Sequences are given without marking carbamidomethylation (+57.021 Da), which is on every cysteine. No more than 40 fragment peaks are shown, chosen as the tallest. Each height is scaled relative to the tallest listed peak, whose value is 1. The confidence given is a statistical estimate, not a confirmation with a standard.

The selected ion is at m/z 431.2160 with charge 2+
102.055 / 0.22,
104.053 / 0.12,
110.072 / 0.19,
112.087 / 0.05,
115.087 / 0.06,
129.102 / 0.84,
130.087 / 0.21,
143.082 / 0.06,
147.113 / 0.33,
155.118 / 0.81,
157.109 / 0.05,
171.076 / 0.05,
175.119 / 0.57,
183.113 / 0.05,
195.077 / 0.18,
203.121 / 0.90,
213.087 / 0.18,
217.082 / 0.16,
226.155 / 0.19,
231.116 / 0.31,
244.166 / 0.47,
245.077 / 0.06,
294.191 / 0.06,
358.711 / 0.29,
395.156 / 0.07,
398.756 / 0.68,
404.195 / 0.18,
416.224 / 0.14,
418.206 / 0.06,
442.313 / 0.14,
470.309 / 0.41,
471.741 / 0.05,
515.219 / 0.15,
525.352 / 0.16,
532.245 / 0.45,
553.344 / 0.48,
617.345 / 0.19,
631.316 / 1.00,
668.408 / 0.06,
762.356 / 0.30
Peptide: VMVNQDR, 99%
Formula: C34H60N12O12S; Precursor error: +0.0 ppm; Explained intensity: 36%; Bond coverage: 5 of 6; Protein match: Kinesin-like protein KIF21A (KIF21A, Q7Z4S6); Residues: 375-381; Observed mass: 860.417 Da
Labelled peaks:
| m/z | ion |
|---|---|
| 175.119 | y1 |
| 418.206 | y3 |
| 532.245 | y4 |
| 631.316 | y5 |
| 762.356 | y6 |
| 231.116 | b2 |
| 157.109 | y1-18 |
| 515.219 | y4-17 |
| 203.121 | a2 |
| 104.053 | M immonium |
| 112.087 | R-17 immonium |

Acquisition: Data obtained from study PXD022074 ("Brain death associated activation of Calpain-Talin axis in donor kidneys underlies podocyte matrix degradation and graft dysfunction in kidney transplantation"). The sample derives from Homo sapiens. The sample: run type: fraction series; material: kidney cortex biopsy, pooled; fraction: gel slice 05. Proteolytic enzyme: trypsin. The data come from Q Exactive HF.